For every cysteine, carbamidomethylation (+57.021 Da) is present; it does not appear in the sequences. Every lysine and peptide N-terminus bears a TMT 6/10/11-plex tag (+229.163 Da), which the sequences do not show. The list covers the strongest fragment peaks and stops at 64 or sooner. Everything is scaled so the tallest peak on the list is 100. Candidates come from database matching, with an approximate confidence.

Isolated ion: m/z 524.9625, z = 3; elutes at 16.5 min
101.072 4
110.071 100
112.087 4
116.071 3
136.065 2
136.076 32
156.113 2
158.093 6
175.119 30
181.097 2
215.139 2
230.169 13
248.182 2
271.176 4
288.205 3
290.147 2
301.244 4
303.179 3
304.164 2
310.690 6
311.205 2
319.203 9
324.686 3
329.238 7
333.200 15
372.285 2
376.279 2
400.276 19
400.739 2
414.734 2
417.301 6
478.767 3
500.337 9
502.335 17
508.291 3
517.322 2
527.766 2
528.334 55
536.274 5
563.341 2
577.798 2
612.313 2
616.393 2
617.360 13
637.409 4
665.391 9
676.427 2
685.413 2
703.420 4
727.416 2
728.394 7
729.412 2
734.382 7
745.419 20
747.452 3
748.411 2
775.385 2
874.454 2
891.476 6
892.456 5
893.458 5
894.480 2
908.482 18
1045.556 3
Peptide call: VAQHYQDTLLR
Estimated confidence: 0.99
Share of listed intensity explained: 79%
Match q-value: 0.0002
From protein: IQ motif containing GTPase activating protein 3 (IQGAP1, A0A8V0WZC4)
Residues: 607-617
Species: Gallus gallus
Peak labels: 101.07 (imm. Q), 110.07 (imm. H), 112.09 (imm. R-NH3), 136.08 (imm. Y), 158.09 (y(1)-NH3), 175.12 (y(1)), 215.14 (int(TL)), 230.17 (tag ion), 271.18 (y(2)-NH3), 288.21 (y(2)), 301.24 (a(1)), 324.69 (b(4)-NH3^2), 329.24 (b(1)), 333.20 (b(4)^2), 372.29 (a(2)), 400.28 (b(2)), 414.73 (b(5)^2), 500.34 (a(3)), 502.34 (y(4)), 527.77 (b(7)-NH3^2), 528.33 (b(3)), 536.27 (b(7)^2), 577.80 (b(8)-H2O^2), 617.36 (y(5)), 665.39 (b(4)), 727.42 (y(6)-H2O), 728.39 (y(6)-NH3), 745.42 (y(6)), 908.48 (y(7))

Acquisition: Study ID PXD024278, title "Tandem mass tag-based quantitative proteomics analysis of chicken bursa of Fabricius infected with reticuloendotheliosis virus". Derived from Gallus gallus. Experimental condition: strain: specific-pathogen-free chicken; material: bursa of Fabricius; fraction: 5. Proteolysis was carried out with trypsin. Acquisition details: instrument Q Exactive Plus, fragmentation HCD.